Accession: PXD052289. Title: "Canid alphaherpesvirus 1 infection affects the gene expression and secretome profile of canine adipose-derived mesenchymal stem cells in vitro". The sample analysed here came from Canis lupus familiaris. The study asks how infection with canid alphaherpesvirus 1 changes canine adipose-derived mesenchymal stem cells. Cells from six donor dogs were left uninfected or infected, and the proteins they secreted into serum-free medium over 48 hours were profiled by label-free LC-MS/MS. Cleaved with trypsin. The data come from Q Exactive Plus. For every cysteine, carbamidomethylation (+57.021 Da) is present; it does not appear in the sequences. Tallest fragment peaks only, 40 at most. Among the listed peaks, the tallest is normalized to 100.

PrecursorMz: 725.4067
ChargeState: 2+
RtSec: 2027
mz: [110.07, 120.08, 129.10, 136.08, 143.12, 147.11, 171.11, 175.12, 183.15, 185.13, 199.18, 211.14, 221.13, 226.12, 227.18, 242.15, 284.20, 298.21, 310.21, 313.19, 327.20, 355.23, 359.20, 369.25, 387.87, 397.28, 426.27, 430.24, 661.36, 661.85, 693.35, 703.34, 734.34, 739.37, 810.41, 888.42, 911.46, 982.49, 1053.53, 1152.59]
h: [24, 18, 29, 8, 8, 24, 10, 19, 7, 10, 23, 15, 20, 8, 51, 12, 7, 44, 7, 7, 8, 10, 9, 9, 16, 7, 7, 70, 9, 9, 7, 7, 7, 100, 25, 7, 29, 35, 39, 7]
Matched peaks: {"internal-AV-CO": 143.12, "internal-AV": 171.11, "y1": 175.12, "internal-LA": 185.13, "a2": 199.18, "b2": 227.18, "internal-AVA": 242.15, "internal-LAV": 284.20, "b3": 298.21, "internal-AVAA": 313.19, "internal-LAVA": 355.23, "y3": 359.20, "b4": 397.28, "y4": 430.24, "y7": 739.37, "y8": 810.41, "y9": 911.46, "y10": 982.49, "y11": 1053.53}
Shortlist: {"LLAVAATAPPDAPSR": "firm, 99%"}
Chemical formula: C64H108N18O20 | Calculated mass: 1448.7987 Da | Intensity explained: 67% | Backbone bonds with an ion: 10 of 14 | Precursor neutral mass: 1448.799 Da | Stretches of unproven order: P9-D11, P13-S14